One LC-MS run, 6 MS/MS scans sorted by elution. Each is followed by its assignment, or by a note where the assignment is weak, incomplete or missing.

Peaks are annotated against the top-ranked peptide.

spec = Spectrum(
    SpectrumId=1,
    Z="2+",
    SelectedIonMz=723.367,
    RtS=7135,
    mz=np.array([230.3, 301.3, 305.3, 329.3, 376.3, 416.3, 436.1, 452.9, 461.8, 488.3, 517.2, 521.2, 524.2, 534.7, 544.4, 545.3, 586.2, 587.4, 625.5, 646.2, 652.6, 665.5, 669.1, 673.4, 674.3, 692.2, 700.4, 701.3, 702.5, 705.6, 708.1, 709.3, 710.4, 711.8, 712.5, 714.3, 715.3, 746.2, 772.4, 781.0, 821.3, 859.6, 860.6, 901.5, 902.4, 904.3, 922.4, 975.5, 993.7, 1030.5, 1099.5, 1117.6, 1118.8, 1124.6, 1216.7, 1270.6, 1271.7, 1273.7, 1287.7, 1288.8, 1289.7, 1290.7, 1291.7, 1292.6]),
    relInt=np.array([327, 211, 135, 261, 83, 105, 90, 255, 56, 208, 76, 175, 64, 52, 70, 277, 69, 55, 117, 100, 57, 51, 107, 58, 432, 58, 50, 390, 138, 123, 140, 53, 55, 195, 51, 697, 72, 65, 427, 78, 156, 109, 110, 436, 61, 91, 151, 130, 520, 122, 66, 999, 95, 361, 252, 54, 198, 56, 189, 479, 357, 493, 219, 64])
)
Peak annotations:
301.3  a1+
329.3  b1+
416.3  b2+
436.1  y3-NH3+
517.2  a3+
524.2  y4+
545.3  b3+
625.5  y5+
674.3  b4+
714.3  precursor-H2O++
772.4  y6+
821.3  b5+
901.5  y7+
902.4  y7+ isotope
904.3  b6-H2O+
922.4  b6+
975.5  b7-H2O+
993.7  b7+
1030.5  y8+
1099.5  y9-H2O+
1117.6  y9+
1118.8  y9+ isotope
1124.6  b8+
1271.7  b9+
First choice: [TMT6plex]-VSEQ[Deamidated]FTAMFR, probability 99%

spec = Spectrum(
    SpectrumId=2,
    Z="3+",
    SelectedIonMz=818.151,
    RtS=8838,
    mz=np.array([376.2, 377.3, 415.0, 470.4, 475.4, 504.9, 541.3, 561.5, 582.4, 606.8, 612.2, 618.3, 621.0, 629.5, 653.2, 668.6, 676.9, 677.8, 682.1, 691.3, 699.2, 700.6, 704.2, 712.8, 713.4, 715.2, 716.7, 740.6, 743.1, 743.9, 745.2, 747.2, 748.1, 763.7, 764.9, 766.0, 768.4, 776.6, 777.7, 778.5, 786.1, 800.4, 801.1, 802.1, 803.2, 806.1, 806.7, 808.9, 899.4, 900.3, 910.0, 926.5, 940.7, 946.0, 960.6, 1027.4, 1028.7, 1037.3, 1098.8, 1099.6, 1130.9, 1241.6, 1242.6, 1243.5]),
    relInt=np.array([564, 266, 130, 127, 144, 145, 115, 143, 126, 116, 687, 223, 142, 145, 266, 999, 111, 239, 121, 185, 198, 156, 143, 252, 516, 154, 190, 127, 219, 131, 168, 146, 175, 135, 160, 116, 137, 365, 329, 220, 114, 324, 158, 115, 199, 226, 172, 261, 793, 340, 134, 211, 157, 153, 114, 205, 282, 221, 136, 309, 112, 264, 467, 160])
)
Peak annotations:
541.3  b3+
612.2  b4+ or b10-H2O++
618.3  y5+
621.0  b10++
668.6  b11-H2O++
712.8  b12++
713.4  y13++
776.6  b13++
899.4  y8+
900.3  y8+ isotope
946.0  b17++
1027.4  y9+
First choice: [TMT6plex]-LVVAQQASITLAQPALGTVWR picked at isotope +1, probability 99%

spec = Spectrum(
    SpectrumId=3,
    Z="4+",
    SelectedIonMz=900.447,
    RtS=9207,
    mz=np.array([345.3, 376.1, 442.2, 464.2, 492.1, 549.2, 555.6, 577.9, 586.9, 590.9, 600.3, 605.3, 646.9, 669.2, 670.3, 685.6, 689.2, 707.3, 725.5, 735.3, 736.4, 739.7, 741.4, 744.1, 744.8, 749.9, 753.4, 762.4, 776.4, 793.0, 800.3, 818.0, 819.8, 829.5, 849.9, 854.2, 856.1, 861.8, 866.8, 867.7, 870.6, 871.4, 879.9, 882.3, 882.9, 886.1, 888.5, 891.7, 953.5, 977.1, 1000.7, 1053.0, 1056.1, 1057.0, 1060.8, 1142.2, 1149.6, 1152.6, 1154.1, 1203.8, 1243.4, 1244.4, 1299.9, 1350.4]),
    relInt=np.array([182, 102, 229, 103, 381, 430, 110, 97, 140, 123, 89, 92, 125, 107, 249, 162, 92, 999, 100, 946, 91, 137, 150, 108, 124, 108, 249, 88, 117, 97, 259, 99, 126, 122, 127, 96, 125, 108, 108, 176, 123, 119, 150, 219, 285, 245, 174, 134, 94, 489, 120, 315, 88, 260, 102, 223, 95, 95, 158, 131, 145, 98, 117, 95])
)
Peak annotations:
442.2  y4+
670.3  y6+
741.4  y7+
800.3  b6+
1057.0  y19++
1243.4  b20++
First choice: [TMT6plex]-QSGANLVLC[Carbamidomethyl]QWGFDDEAN[Deamidated]HLLMQADLPAVR, probability 50% or [TMT6plex]-QSGANLVLC[Carbamidomethyl]QWGFDDEANHLLMQ[Deamidated]ADLPAVR, probability 25% or [TMT6plex]-QSGANLVLC[Carbamidomethyl]Q[Deamidated]WGFDDEANHLLMQADLPAVR, probability 10% or something else, probability 15%

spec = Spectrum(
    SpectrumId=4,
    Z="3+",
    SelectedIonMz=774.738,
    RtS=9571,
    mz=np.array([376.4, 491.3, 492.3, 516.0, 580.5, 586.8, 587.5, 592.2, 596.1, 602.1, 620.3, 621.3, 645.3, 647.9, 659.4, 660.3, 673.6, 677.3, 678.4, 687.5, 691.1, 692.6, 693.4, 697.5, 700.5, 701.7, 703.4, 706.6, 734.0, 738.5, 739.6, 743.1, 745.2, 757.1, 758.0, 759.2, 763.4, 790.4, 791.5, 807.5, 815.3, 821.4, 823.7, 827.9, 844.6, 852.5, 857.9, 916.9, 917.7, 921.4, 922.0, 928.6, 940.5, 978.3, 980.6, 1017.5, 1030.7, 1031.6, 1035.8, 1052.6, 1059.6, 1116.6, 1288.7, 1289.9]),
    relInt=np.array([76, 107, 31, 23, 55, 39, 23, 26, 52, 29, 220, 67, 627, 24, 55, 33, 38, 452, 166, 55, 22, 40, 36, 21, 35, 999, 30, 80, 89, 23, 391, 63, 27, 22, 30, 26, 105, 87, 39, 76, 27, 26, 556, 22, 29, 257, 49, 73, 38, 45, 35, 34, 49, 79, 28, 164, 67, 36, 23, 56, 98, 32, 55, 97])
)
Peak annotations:
376.4  y1+
491.3  y2+
492.3  y2+ isotope
620.3  y3+
621.3  y3+ isotope
645.3  b9++
659.4  y4-H2O+
677.3  y4+
678.4  y4+ isotope
701.7  b10++
703.4  y10++
790.4  y5+
791.5  y5+ isotope
823.7  b12++
921.4  y6+
1017.5  y7-NH3+
1030.7  b7+
1031.6  b7+ isotope
1288.7  b9+
First choice: [TMT6plex]-LGQ[Deamidated]C[Carbamidomethyl]DLIEEIMIGEDK[TMT6plex], probability 90%

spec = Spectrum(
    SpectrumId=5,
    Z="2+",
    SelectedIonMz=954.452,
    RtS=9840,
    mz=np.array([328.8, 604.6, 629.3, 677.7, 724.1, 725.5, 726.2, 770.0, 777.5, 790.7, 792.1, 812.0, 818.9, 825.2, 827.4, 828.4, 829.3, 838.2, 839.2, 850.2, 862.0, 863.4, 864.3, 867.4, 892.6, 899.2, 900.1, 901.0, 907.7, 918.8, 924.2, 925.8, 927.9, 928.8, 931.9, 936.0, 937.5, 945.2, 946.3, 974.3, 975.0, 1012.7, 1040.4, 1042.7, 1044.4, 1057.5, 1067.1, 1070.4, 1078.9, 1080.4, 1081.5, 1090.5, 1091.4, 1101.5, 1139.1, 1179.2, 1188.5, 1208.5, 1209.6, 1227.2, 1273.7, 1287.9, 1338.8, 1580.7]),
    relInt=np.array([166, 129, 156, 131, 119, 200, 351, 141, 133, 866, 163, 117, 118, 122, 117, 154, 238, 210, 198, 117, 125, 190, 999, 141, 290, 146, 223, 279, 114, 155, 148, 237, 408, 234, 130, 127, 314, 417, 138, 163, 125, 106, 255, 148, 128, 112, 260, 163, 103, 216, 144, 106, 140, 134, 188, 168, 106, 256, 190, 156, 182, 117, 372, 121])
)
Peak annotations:
328.8  y2+
725.5  b4+
828.4  y7+
838.2  b5+
945.2  precursor-H2O++
1070.4  y9+
1080.4  b7+
1081.5  b7+ isotope
1208.5  b9+
1209.6  b9+ isotope
First choice: [TMT6plex]-C[Carbamidomethyl]DGYILEGAELEFY, probability 60% or something else, probability 40%

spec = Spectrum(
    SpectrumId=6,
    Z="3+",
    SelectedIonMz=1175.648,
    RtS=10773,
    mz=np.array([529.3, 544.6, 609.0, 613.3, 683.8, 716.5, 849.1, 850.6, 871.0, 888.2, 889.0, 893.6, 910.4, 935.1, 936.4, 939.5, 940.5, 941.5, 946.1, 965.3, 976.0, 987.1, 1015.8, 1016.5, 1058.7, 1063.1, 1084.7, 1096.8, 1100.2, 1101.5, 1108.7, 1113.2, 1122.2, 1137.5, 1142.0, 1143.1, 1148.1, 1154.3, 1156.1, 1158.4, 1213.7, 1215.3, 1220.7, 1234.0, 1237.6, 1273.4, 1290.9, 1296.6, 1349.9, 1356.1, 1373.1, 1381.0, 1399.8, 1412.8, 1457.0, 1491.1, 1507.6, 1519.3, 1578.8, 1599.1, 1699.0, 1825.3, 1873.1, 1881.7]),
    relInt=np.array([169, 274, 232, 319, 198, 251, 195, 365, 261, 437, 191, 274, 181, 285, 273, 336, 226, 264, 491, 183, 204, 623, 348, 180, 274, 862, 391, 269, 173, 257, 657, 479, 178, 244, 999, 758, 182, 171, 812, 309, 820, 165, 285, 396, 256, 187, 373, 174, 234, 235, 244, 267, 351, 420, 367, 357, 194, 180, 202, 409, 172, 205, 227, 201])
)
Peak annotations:
529.3  b2+
544.6  y3+
716.5  y5+
850.6  y13++
1058.7  b7+
1063.1  b17++
1142.0  y19++
1156.1  b18++
1213.7  y10+
1234.0  y21++
1399.8  y11+
1457.0  b11+
1491.1  b25++
1825.3  b15+
First choice: [TMT6plex]-WISLDTLALITPTAVYHWPLDGDATPAK[TMT6plex] picked at isotope +1, probability 90%

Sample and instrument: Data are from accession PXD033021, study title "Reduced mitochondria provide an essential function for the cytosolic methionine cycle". Taxon: Paratrimastix pyriformis. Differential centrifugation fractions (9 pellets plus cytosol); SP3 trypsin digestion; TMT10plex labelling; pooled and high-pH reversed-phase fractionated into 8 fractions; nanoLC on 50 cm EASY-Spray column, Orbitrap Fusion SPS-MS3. Sample conditions: material: cells; tmt channels: differential centrifugation subcellular fractions (LOPIT). The peptides come from proteins digested with trypsin. MS2 spectra: CID, acquired on Orbitrap Fusion. Fragments were measured at unit resolution, so match them within 0.5 m/z.